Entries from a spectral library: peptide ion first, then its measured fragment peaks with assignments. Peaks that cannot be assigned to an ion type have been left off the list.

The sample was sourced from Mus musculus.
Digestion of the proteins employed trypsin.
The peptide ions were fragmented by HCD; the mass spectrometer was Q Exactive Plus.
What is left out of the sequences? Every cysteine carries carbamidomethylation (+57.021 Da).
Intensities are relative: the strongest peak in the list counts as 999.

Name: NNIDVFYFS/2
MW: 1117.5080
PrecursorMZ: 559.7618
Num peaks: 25
86.097 436 imm(L/I)
87.056 27 a1
88.040 19 y1-H2O
106.050 79 y1
120.081 999 imm(F)
136.075 276 imm(Y)
200.139 18 internal-NI-CO
212.065 29 b2-NH3
228.134 21 internal-NI
229.093 98 b2
235.106 37 y2-H2O
253.118 116 y2
283.142 90 internal-FY-CO
311.139 43 internal-FY
342.177 48 b3
343.161 18 internal-NID
362.169 32 internal-DVF
398.168 23 y3-H2O
440.176 35 b4-NH3
457.202 59 b4
528.276 20 a5
539.241 27 b5-NH3
556.270 36 b5
686.310 27 b6-NH3
703.338 35 b6
Certainty: 0.99